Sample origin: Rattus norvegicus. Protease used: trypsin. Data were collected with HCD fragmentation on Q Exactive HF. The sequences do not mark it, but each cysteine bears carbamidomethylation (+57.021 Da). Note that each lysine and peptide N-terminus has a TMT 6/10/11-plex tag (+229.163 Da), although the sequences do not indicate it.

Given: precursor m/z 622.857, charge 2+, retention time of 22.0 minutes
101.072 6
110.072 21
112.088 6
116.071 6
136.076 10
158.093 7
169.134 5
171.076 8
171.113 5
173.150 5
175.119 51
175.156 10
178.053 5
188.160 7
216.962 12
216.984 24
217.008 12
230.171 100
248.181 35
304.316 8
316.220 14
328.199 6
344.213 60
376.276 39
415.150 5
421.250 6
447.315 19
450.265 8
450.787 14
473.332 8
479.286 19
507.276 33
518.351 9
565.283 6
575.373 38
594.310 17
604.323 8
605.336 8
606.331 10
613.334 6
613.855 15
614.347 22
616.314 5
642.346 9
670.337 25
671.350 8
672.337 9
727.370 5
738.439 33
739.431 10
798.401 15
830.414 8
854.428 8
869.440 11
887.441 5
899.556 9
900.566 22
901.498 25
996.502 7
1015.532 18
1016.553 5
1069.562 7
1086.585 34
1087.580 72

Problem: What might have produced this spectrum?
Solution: NYYGAAK
Confidence: 0.99

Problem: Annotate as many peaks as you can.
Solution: 230.171 cleaved tag, 344.213 b1, 376.276 y1, 575.373 y4, 738.439 y5, 507.276 b2, 670.337 b3, 901.498 y6, 614.347 precursor-17^2, 447.315 y2, 479.286 a2, 798.401 b5, 613.855 precursor-18^2, 316.220 a1, 869.440 b6, 136.076 imm Y, 518.351 y3, 642.346 a3, 727.370 b4